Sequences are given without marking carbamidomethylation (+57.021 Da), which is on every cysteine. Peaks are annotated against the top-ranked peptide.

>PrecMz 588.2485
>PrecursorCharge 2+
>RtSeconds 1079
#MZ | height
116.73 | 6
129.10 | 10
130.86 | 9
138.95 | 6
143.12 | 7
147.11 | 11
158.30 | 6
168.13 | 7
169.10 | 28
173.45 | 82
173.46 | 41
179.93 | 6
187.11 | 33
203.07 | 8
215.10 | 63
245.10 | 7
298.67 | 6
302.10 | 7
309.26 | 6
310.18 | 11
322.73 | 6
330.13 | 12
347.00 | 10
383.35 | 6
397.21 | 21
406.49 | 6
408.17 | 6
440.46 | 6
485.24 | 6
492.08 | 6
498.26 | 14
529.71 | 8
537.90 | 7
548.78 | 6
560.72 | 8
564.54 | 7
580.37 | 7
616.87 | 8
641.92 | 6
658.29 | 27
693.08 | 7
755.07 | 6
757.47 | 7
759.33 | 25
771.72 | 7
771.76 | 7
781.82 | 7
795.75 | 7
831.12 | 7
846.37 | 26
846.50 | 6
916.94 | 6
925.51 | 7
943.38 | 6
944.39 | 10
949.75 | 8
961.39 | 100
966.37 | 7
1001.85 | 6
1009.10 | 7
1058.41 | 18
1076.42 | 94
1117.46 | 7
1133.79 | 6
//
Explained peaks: 129.10 y1-H2O, 147.11 y1, 187.11 a2, 203.07 int DS, 215.10 b2, 310.18 y2, 330.13 b3, 397.21 y3, 498.26 y4, 529.71 y9-H2O++, 658.29 y5, 759.33 y6, 846.37 y7, 943.38 y8-H2O, 961.39 y8, 1058.41 y9-H2O, 1076.42 y9
Sequence: VDDSTCTSYK [99%]
Modifications: only the fixed ones
Molecular formula: C47H74N12O21S
Monoisotopic mass: 1174.4812 Da
Backbone bonds with an ion: 9 of 9
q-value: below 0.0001
Protein match: Membrane-bound NiFe hydrogenase large subunit (hydB, A0AA86DZD7)
Taxon: Sulfurospirillum multivorans
Residues whose order the peaks leave open: none

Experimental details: The study's record names Sulfurospirillum multivorans and Sulfurospirillum cavolei NBRC 109482. Experimental condition: material: cells; extract: crude extract, short SDS gel cleanup. The digestion used trypsin. Precursors were fragmented using HCD; instrument: Orbitrap Fusion.